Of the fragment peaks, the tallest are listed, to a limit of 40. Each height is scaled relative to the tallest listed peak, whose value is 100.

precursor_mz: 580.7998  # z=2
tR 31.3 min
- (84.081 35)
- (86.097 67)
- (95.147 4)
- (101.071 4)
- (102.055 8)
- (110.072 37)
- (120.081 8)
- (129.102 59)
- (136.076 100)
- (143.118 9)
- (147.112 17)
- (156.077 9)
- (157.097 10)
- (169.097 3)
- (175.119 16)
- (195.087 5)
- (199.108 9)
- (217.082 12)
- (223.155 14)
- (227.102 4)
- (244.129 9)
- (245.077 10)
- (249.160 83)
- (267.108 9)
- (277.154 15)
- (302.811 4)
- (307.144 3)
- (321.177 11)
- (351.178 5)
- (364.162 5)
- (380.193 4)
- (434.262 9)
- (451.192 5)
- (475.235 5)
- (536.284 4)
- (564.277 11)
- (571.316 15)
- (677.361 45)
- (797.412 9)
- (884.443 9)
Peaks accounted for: y1 +K = 147.112; y3 +SS = 321.177; y4 +L = 434.262; y5 +H = 571.316; y7 +PE = 797.412; y8 +S = 884.443; b2 +YI = 277.154; y1-H2O = 129.102; a2 = 249.160; internal PE-CO = 199.108; internal PE = 227.102; internal EH = 267.108; internal PEH = 364.162; internal EHL = 380.193; internal SPEH = 451.192; internal PEHLS = 564.277; imm. K-NH3 = 84.081; imm. L/I = 86.097; imm. E = 102.055; imm. H = 110.072; imm. Y = 136.076
Candidates:
1) YISPEHLSSK, very strong, 99%
Modifications: none
Molecular formula: C52H81N13O17
Precursor mass error: -2.0 ppm
Backbone bonds with an ion: 6 of 9
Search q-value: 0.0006
Source protein: Prolyl 3,4-dihydroxylase TPA1 (TPA1, P40032)
Residues: 341-350
Organism: Saccharomyces cerevisiae
Neutral mass: 1159.585 Da
Cleavage: one end was not made by the enzyme

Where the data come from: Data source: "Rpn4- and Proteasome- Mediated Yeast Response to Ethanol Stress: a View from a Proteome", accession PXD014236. The sample originates from Saccharomyces cerevisiae. Conditions of this sample: medium: YPD. The proteins underwent trypsin digestion. The spectra were recorded on Q Exactive HF.